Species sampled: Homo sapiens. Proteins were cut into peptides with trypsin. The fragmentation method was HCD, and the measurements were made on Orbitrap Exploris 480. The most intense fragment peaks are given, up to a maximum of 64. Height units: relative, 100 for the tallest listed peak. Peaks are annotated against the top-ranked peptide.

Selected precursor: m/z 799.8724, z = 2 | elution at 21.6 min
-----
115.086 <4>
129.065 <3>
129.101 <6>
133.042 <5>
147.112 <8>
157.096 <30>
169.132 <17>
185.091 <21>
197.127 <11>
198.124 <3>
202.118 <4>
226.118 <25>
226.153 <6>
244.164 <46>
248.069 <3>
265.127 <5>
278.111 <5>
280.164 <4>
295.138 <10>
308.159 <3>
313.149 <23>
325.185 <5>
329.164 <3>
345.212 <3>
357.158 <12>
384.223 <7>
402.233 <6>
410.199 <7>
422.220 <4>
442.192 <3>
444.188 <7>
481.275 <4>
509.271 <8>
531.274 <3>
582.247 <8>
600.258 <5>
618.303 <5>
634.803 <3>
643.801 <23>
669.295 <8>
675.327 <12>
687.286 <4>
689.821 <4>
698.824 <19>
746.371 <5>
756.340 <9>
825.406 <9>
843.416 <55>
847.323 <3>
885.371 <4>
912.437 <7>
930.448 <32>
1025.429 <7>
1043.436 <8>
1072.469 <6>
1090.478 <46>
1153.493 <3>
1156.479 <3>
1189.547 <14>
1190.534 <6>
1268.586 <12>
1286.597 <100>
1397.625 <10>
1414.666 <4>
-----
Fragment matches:
* 129.065 = int(AG)
* 129.101 = y1-H2O
* 133.042 = imm(C(cam))
* 147.112 = y1
* 157.096 = a2
* 169.132 = int(PV-CO)
* 185.091 = b2
* 197.127 = int(PV)
* 198.124 = int(PQ-CO)
* 226.118 = int(PQ)
* 226.153 = y2-H2O
* 244.164 = y2
* 248.069 = int(C[+57.0215]S)
* 295.138 = b3-H2O
* 313.149 = b3
* 325.185 = int(QPV)
* 345.212 = y3
* 357.158 = int(PVC[+57.0215])
* 384.223 = y4-H2O
* 402.233 = y4
* 410.199 = b4
* 442.192 = int(PAGSE)
* 444.188 = int(PVC[+57.0215]S)
* 481.275 = a5
* 509.271 = b5
* 531.274 = y5
* 618.303 = y6
* 634.803 = y13-H2O^2
* 643.801 = y13^2
* 669.295 = b6
* 675.327 = y7
* 698.824 = y14-H2O^2
* 746.371 = y8
* 825.406 = y9-H2O
* 843.416 = y9
* 912.437 = y10-H2O
* 930.448 = y10
* 1072.469 = y11-H2O
* 1090.478 = y11
* 1189.547 = y12
* 1268.586 = y13-H2O
* 1286.597 = y13
* 1397.625 = y14-NH3
* 1414.666 = y14
Match: SPQPVC[+57.0215]SPAGSEGTPK (confidence 0.99)
Mods: carbamidomethylation on C6 | Elemental formula: C66H107N19O25S | Calculated monoisotopic mass: 1597.7406 Da | Precursor mass error: -6.5 ppm | Share of listed intensity explained: 87% | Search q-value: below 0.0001 | Observed mass: 1597.730 Da | Stretches of unproven order: S1-P2